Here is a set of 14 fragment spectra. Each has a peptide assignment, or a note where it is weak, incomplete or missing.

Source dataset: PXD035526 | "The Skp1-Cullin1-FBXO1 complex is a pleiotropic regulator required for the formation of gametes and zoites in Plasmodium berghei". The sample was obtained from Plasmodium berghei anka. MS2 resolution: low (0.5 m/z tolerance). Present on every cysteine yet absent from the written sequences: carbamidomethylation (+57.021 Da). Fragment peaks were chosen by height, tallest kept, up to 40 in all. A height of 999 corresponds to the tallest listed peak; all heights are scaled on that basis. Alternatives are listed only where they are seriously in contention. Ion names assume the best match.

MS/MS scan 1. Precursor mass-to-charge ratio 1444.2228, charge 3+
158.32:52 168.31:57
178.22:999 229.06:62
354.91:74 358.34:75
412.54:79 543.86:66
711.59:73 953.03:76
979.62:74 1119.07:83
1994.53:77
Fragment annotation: -
Candidate sequences: unknown

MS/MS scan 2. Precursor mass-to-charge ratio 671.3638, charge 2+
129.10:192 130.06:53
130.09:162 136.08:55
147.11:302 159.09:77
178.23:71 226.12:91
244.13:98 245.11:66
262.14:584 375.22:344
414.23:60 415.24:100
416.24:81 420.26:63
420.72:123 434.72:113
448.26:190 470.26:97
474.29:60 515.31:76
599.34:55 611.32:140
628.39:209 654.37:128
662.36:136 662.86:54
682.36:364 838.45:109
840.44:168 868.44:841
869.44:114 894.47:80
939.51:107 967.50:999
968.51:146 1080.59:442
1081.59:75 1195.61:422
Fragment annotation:
mz,ion
147.11,y1 +K
420.26,y7^2+
967.50,y8 +K
1195.61,b10
129.10,y1-18
470.26,y4-18
939.51,a8
375.22,y3 or b3
662.36,p-18^2+
968.51,y8 isotope
Candidate sequences: {"QFVKT(+79.97)GIIDIK": 0.65, "QFVKT(+79.97)GIIIDK": 0.30}

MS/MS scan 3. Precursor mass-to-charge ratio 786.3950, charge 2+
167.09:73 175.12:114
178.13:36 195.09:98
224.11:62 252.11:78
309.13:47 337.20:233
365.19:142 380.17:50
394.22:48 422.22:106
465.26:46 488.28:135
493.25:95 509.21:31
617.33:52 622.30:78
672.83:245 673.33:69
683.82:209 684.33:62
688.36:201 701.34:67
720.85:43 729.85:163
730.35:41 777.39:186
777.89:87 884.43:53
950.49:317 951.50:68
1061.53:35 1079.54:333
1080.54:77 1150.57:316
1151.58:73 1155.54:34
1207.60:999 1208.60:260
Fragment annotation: -
Candidate sequences: no reliable match

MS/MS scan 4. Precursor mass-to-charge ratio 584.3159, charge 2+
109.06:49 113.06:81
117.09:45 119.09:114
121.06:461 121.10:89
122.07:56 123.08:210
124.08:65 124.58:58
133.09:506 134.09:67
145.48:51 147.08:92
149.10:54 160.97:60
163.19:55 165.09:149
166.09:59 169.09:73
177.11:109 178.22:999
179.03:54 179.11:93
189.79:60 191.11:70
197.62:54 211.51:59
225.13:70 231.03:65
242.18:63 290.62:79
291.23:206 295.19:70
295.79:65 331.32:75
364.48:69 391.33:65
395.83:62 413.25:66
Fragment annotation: -
Candidate sequences: no confident match

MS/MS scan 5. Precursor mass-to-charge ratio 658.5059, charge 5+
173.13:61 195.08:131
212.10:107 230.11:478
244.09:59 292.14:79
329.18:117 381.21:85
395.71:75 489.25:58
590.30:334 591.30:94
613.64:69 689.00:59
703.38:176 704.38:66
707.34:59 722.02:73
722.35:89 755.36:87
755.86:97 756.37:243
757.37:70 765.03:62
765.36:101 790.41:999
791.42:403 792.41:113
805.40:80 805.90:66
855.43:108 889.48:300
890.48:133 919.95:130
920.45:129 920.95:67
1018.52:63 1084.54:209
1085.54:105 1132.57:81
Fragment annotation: -
Candidate sequences: none found

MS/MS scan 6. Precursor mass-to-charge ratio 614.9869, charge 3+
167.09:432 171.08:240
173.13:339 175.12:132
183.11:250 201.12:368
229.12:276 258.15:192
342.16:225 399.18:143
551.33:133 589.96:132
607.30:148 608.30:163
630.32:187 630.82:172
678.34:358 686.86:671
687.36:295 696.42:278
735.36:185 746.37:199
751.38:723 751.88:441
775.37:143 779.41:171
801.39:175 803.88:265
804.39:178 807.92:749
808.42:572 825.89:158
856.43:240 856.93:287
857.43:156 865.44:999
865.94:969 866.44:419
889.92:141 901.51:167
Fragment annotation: -
Candidate sequences: unassigned

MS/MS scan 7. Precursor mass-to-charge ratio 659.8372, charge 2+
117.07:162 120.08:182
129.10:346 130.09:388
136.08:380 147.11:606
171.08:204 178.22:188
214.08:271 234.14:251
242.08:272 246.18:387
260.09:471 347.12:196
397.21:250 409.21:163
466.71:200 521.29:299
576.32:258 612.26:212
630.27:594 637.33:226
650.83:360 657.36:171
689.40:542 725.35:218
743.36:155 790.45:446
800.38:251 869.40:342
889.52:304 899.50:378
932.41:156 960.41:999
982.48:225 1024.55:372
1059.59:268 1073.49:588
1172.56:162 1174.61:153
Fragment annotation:
mz,ion
147.11,y1 +K
246.18,y2 +V
576.32,y5 +KTT
689.40,y6 +L
630.27,b5
743.36,b6 +L
1073.49,b9 +KTT
1172.56,b10 +V
129.10,y1-18
130.09,y1-17
612.26,b5-18
725.35,b6-18
347.12,y3 or b3-17
650.83,p-18^2+
Candidate sequences: {"FESS(+79.97)VLKTTVK": 0.60, "FES(+79.97)SVLKTTVK": 0.40}

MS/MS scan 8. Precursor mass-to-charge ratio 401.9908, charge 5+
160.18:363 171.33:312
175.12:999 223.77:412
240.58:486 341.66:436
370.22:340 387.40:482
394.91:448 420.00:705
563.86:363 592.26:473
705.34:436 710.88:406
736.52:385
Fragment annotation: -
Candidate sequences: unknown

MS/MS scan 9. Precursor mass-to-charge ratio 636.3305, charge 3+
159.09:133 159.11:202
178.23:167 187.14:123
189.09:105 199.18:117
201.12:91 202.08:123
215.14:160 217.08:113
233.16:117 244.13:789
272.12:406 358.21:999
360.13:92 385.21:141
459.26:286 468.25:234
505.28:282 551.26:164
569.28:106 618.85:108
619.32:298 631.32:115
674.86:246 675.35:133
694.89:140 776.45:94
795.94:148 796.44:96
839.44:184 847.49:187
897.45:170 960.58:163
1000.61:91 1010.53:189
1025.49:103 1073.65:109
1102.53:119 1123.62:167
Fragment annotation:
mz,ion
244.13,y2 +PK
1010.53,y8
1123.62,y9 +I
619.32,y10^2+ +L
358.21,b3 +DIE
272.12,b5^2+ +AL
897.45,b8 +ELI
847.49,y15-98^2+
201.12,a2
159.11,imm(W)
Candidate sequences: {"DIEALELIGSS(+79.97)WRIPK": 0.50, "DIEALELIGS(+79.97)SWRIPK": 0.45}

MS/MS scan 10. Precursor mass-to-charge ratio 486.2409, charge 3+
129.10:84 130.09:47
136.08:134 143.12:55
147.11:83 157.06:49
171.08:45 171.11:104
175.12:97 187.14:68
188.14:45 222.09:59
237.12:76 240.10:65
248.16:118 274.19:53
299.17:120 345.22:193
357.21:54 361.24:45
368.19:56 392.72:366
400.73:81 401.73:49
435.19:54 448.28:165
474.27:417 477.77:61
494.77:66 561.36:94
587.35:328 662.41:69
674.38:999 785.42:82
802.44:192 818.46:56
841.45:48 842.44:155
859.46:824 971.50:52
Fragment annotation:
mz,ion
147.11,y1 +K
448.28,y11^3+
361.24,b3 +N(+0.98)MN
474.27,b4 +I
587.35,b5 +I
674.38,b6 +S
802.44,b7 +K
129.10,y1-18
662.41,y11-18^2+
785.42,b7-17
Candidate sequences: {"N(+0.98)MNIISKIN(+0.98)VT(+79.97)K": 0.45, "N(+0.98)MNIIS(+79.97)KIN(+0.98)VTK": 0.35, "N(+0.98)MNIIS(+79.97)KINVTK picked at isotope +1": 0.05, "NMN(+0.98)IIS(+79.97)KIN(+0.98)VTK": 0.05}

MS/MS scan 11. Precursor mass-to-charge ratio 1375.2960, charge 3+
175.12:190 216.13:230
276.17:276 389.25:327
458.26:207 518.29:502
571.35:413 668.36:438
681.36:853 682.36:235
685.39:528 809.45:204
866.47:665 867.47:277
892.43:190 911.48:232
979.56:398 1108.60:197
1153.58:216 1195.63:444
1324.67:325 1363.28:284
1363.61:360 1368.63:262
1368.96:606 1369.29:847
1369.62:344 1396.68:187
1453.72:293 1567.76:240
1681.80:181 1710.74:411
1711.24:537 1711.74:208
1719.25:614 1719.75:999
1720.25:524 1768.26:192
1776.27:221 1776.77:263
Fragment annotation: -
Candidate sequences: no confident match

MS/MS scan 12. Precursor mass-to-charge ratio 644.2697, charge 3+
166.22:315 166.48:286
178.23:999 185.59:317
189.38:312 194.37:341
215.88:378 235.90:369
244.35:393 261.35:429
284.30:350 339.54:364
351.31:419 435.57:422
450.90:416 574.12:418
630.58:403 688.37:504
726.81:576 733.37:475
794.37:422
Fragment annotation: -
Candidate sequences: unknown

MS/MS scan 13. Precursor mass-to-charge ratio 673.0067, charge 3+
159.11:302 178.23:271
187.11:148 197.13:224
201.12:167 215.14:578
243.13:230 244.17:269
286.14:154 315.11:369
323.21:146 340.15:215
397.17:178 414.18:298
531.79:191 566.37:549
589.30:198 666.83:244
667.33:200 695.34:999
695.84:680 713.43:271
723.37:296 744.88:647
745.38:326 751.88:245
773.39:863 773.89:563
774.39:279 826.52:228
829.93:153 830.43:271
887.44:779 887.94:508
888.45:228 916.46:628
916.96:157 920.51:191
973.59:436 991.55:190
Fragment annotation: -
Candidate sequences: no confident match

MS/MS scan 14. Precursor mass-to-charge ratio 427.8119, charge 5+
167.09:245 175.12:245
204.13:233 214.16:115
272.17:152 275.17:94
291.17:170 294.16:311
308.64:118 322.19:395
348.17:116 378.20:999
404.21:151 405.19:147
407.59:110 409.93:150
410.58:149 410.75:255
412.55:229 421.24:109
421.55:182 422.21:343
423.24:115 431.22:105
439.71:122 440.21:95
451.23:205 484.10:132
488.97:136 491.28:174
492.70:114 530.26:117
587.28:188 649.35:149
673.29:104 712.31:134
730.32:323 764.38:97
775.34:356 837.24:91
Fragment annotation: -
Candidate sequences: unidentified